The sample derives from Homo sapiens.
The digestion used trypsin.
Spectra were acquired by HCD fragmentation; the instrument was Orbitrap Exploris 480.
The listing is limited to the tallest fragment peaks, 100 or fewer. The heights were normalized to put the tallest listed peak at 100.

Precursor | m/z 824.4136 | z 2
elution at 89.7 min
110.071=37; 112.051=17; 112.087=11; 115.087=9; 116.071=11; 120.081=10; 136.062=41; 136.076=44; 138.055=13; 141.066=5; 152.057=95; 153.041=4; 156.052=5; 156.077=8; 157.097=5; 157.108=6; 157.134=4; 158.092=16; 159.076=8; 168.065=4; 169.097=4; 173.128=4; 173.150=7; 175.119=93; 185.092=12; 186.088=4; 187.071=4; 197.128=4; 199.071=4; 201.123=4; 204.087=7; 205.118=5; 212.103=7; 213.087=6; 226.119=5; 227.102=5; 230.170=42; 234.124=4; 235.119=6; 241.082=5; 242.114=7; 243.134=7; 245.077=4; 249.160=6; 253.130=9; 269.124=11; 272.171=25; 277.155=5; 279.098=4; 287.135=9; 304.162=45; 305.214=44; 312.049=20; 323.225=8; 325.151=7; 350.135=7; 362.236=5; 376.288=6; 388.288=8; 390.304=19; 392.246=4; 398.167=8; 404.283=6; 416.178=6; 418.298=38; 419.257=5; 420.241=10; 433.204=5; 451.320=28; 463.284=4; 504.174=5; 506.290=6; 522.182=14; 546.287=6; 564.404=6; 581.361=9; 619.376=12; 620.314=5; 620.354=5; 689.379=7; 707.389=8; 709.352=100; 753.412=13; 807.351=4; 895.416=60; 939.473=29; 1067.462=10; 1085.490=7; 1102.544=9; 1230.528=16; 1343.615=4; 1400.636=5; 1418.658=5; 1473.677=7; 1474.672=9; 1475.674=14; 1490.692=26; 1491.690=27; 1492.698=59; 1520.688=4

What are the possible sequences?
[TMTpro]-LYGDADYLEER - very high, 99%

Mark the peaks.
175.119 y1 +R, 304.162 y2 +E, 433.204 y3 +E, 546.287 y4 +L, 709.352 y5 +Y, 895.416 y7 +AD, 1067.462 y9 +GD, 1230.528 y10 +Y, 418.298 b1 +[TMTpro]-L, 581.361 b2 +Y, 753.412 b4 +GD, 939.473 b6 +AD, 1102.544 b7 +Y, 157.108 y1-H2O, 158.092 y1-NH3, 287.135 y2-NH3, 416.178 y3-NH3, 807.351 y6-NH3, 390.304 a1, 350.135 int ADY, 112.087 Imm-R-NH3, 136.076 Imm-Y, 305.214 whole tag